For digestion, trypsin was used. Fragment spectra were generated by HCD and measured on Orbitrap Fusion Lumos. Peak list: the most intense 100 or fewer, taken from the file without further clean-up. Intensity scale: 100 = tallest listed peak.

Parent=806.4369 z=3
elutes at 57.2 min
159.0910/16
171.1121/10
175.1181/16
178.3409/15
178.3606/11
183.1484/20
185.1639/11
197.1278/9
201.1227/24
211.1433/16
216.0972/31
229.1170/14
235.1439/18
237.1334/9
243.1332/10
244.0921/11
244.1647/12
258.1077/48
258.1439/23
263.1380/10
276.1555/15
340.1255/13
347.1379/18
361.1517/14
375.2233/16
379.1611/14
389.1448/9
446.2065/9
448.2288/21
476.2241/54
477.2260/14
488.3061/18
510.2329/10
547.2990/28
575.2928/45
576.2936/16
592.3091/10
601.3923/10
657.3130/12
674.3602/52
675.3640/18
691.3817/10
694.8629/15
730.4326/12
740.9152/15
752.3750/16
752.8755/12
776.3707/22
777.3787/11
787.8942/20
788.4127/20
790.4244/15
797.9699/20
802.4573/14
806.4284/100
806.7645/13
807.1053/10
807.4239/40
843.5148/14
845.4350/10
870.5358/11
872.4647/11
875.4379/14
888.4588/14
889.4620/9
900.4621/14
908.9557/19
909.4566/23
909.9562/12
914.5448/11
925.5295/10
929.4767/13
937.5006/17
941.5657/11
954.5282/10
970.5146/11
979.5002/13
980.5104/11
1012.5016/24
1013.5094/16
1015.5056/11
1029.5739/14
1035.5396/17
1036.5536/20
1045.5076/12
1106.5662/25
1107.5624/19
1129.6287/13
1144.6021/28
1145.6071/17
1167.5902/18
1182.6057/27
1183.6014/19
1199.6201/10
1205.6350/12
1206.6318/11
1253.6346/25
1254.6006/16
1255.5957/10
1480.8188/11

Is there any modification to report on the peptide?
Yes. What should be reported: cyclisation to pyroglutamate on the N-terminus.

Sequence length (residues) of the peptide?
Its length is 22 residues.

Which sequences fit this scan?
[Gln->pyro-Glu]-QNLHVVKPSTSVDDALELLVEK
Est. probability: 99%

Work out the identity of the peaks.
[(258.1439, "y2-H2O"), (276.1555, "y2"), (375.2233, "y3"), (448.2288, "a4"), (476.2241, "b4"), (477.2260, "b4 M+1"), (488.3061, "y4"), (547.2990, "a5"), (575.2928, "b5"), (576.2936, "b5 M+1"), (601.3923, "y5"), (674.3602, "b6"), (675.3640, "b6 M+1"), (694.8629, "b13++"), (730.4326, "y6"), (752.3750, "b14++"), (752.8755, "b14++ M+1"), (787.8942, "b15++"), (802.4573, "b7"), (806.4284, "precursor+++"), (806.7645, "precursor+++ M+1"), (807.1053, "precursor+++ M+2"), (843.5148, "y7"), (872.4647, "y16++"), (908.9557, "b17++"), (909.4566, "b17++ M+1"), (909.9562, "b17++ M+2"), (914.5448, "y8"), (1029.5739, "y9"), (1144.6021, "y10"), (1145.6071, "y10 M+1")]
Probably co-isolated: TNMVMVFGEITTAAK, 2+, precursor 806.91. Ions: b2 216.0972, b3 347.1379, b4 446.2065, y8 790.4244, y9 937.5006